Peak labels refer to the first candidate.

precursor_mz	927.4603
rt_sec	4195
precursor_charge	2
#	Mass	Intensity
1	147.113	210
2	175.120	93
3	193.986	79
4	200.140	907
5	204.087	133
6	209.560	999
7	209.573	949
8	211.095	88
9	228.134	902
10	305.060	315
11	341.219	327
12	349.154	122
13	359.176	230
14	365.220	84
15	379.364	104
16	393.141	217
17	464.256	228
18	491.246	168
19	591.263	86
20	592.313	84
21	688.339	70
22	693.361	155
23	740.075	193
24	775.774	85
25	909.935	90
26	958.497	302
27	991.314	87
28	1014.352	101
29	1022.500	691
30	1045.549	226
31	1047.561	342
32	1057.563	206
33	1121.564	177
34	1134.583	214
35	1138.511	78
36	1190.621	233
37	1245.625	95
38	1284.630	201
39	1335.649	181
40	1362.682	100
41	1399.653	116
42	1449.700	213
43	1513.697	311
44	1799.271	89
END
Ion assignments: 200.14 a2; 228.13 b2; 1022.50 y9; 341.22 b3; 1513.70 y13; 958.50 y9-64; 464.26 y4; 393.14 int(NDY); 1449.70 y13-64; 147.11 y1; 1057.56 y10-64; 1284.63 y11; 1335.65 y12-64; 1121.56 y10; 693.36 y6; 1399.65 y12; 592.31 y5
Ranking:
1) NLINDYVSNQTQGM[Oxidation]IK 99%
PTMs: oxidation on M14
Share of listed intensity explained: 50%
Bond coverage: 10 of 15
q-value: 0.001
Neutral mass: 1852.906 Da
Residues the ladder does not order: N1-L2, S8-Q10, G13-I15

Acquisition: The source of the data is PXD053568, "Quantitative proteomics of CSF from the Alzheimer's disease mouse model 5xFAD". Taxonomy: Mus musculus. Sample details: material: cerebrospinal fluid. Cleavage enzyme: trypsin. MS2 spectra: HCD, acquired on Q Exactive HF.